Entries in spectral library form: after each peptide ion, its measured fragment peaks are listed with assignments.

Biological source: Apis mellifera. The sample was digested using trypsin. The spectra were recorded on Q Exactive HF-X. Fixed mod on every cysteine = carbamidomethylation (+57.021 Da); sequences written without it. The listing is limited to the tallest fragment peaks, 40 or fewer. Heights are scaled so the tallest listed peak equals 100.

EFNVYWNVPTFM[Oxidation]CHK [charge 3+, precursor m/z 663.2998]
120.081 [7.9] "F immonium"
129.103 [3.3] "y1-H2O"
130.065 [4.7]
136.076 [7.3] "Y immonium"
159.092 [9.1] "W immonium"
186.124 [11.0] "internal NV-CO"
191.082 [4.4]
214.120 [5.5] "internal NV"
231.114 [16.7]
249.124 [18.0] "a2"
259.109 [10.4] "b2-H2O"
277.119 [4.0] "b2"
284.104 [5.7]
301.131 [14.6] "internal WN"
322.156 [7.4] "internal YW-CO"
350.151 [13.4] "internal YW"
373.151 [26.5] "b3-H2O"
377.182 [4.2] "internal NVY"
391.162 [7.4] "b3"
427.200 [4.9]
444.230 [6.6]
464.195 [13.9] "internal YWN"
472.221 [7.1] "b4-H2O"
490.231 [4.1] "b4"
563.262 [4.4] "internal NVYW"
591.238 [3.0] "y4"
738.308 [4.0] "y5"
775.359 [3.6] "y6-CH4SO"
790.306 [4.2] "internal PTFM[Oxidation]CH"
808.314 [3.1]
839.360 [7.4]
854.400 [3.9]
872.410 [40.2] "y7-CH4SO"
918.396 [9.4] "y7-H2O"
936.409 [100.0] "y7"
1035.479 [11.0] "y8"
1085.521 [4.1] "y9-CH4SO"
1149.520 [6.8]
1318.581 [4.0] "y10-NH3"
1335.593 [3.5] "y10"
Confidence in the match: 0.98

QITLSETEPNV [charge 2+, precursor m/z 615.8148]
101.071 [4.2] "a1"
102.055 [7.3] "E immonium"
118.086 [5.6] "y1"
167.082 [5.4]
184.108 [8.1] "internal PN-CO"
197.129 [6.7]
212.103 [55.0] "internal PN"
213.087 [19.9]
214.155 [16.8] "a2"
215.103 [7.2] "y2-NH3"
230.113 [4.2]
232.129 [21.1] "y2"
242.150 [10.6] "b2"
266.149 [12.7]
283.176 [4.4]
284.160 [4.3]
300.119 [4.9]
311.171 [5.8] "y3-H2O"
312.155 [25.9] "y3-NH3"
325.187 [13.8] "b3-H2O"
326.170 [11.3] "b3-NH3"
329.182 [100.0] "y3"
343.197 [9.8] "b3"
411.260 [4.3]
413.205 [5.1]
421.244 [4.2]
438.271 [7.8] "b4-H2O"
439.254 [6.5] "b4-NH3"
525.303 [5.6] "b5-H2O"
526.286 [7.6] "b5-NH3"
625.282 [4.6]
636.335 [4.3]
643.291 [6.0]
654.346 [11.3] "b6-H2O"
672.356 [4.2] "b6"
737.382 [7.8]
755.396 [9.6] "b7-H2O"
866.424 [9.0]
884.437 [18.7] "b8-H2O"
902.444 [6.2] "b8"
Confidence in the match: 0.99

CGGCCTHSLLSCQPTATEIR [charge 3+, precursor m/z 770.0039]
101.072 [11.4] "Q immonium"
116.689 [4.8]
133.043 [15.5] "a1"
136.076 [5.6]
142.708 [4.6]
161.720 [5.9]
175.119 [8.1] "y1"
175.161 [5.6]
186.124 [8.9]
204.088 [7.0]
248.071 [9.2] "internal SC"
268.093 [8.2]
275.081 [7.1] "b3"
286.104 [9.7]
288.204 [7.4] "y2"
301.309 [4.6]
312.906 [5.2]
363.959 [4.6]
451.642 [6.2] "b8-H2O(2+)"
460.647 [6.3] "b8(2+)"
472.279 [7.1]
508.182 [7.0] "b9-H2O(2+)"
518.300 [5.3] "y4"
531.151 [5.7]
567.350 [6.2]
585.358 [5.0]
589.331 [6.6] "y5"
690.380 [10.7] "y6"
781.540 [6.5]
787.435 [100.0] "y7"
920.287 [6.5] "b8"
1033.363 [15.6] "b9"
1072.547 [6.2]
1075.511 [12.1] "y9"
1146.450 [13.3] "b10"
1162.560 [8.3] "y10"
1163.546 [7.1]
1351.762 [7.4]
1533.056 [7.5]
1549.853 [10.0]
Confidence in the match: 0.99

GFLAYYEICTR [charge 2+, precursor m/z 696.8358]
101.071 [3.1]
110.072 [3.3]
120.081 [9.8] "F immonium"
129.102 [4.9]
130.066 [3.2]
133.076 [5.8]
136.076 [9.8] "Y immonium"
157.134 [3.5] "internal LA-CO"
159.092 [5.0]
174.087 [3.1]
175.119 [4.1] "y1"
177.103 [18.1] "a2"
183.112 [3.9]
185.129 [3.8] "internal LA"
200.140 [3.9]
205.097 [28.7] "b2"
207.113 [2.9] "internal AY-CO"
235.108 [3.1] "internal AY"
273.159 [5.4]
276.167 [5.5] "y2"
294.668 [3.1]
318.181 [35.1] "b3"
323.139 [3.0]
348.190 [2.9] "internal LAY"
361.223 [5.8] "a4"
368.161 [3.5]
389.217 [5.5] "b4"
399.760 [3.1]
419.169 [2.9] "y3-NH3"
436.195 [6.3] "y3"
456.177 [3.3] "internal YYE"
468.293 [21.8]
507.258 [3.3]
549.281 [22.8] "y4"
678.324 [22.0] "y5"
834.057 [3.9]
841.387 [77.0] "y6"
1004.451 [100.0] "y7"
1075.490 [73.8] "y8"
1188.565 [7.6] "y9"
Confidence in the match: 0.99